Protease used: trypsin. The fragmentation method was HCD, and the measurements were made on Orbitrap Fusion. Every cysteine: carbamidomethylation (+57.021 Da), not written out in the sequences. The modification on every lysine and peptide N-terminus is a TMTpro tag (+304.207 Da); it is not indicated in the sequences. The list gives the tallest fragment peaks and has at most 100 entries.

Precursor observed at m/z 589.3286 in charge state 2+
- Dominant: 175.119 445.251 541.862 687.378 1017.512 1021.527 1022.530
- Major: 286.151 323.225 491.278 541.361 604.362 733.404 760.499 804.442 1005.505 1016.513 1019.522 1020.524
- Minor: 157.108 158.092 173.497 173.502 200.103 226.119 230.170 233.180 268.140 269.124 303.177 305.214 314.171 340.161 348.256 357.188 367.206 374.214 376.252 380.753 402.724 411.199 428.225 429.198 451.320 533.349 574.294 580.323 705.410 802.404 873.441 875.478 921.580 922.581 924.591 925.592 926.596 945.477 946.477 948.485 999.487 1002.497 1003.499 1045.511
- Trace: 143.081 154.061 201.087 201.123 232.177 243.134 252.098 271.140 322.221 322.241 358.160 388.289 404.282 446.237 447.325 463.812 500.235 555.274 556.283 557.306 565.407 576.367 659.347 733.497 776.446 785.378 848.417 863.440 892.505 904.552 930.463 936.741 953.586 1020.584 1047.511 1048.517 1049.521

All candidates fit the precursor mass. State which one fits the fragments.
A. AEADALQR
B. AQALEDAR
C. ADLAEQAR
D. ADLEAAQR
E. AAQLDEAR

Choose D, ADLEAAQR. Looking at matched b and y ions, we get 5 for A, 3 for B, 9 for C, 13 for D and 3 for E.

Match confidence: confident, 99%
Fragment matches:
mz,ion
687.38,y6
175.12,y1
445.25,y4
733.40,b4
491.28,b2
804.44,b5
604.36,b3
286.15,y2-NH3
305.21,intact tag
875.48,b6
376.25,b1
802.40,y7
303.18,y2
428.23,y4-NH3
374.21,y3
158.09,y1-NH3
357.19,y3-NH3
314.17,int. LEA
705.41,a4
580.32,prec-H2O^2+
348.26,a1
574.29,y5
429.20,int. DLEA
157.11,y1-H2O
358.16,int. DLE
785.38,y7-NH3
556.28,y5-H2O
271.14,int. AAQ
776.45,a5
576.37,a3